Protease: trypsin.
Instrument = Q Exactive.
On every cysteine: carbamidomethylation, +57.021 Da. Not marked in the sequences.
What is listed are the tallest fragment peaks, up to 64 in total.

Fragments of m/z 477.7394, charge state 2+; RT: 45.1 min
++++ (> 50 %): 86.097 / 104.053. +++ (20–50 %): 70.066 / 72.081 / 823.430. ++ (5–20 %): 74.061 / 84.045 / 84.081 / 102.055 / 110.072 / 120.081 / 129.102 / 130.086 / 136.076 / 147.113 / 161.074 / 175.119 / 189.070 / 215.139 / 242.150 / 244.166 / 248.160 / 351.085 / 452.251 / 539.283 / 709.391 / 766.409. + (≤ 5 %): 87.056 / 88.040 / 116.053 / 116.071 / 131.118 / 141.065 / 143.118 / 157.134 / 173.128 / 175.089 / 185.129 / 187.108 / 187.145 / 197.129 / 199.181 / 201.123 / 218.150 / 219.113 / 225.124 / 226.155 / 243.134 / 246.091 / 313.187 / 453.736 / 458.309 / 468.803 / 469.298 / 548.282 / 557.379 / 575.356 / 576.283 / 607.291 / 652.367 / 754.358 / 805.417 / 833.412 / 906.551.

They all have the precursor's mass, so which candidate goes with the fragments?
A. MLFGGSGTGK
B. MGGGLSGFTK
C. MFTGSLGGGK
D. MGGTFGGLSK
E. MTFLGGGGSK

Pick B, MGGGLSGFTK. How many b and y ions match? 3 for A, 10 for B, 2 for C, 6 for D and 3 for E.

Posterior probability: 0.99
Labelled peaks: 74.061 is imm. T; 84.081 is imm. K-NH3; 86.097 is imm. L/I; 104.053 is imm. M; 120.081 is imm. F; 129.102 is y1-H2O+; 130.086 is y1-NH3+; 147.113 is y1+; 161.074 is a2+; 173.128 is int(LS-CO); 189.070 is b2+; 201.123 is int(LS); 246.091 is b3+; 248.160 is y2+; 452.251 is y4+; 539.283 is y5+; 652.367 is y6+; 709.391 is y7+; 766.409 is y8+; 805.417 is y9-H2O+; 823.430 is y9+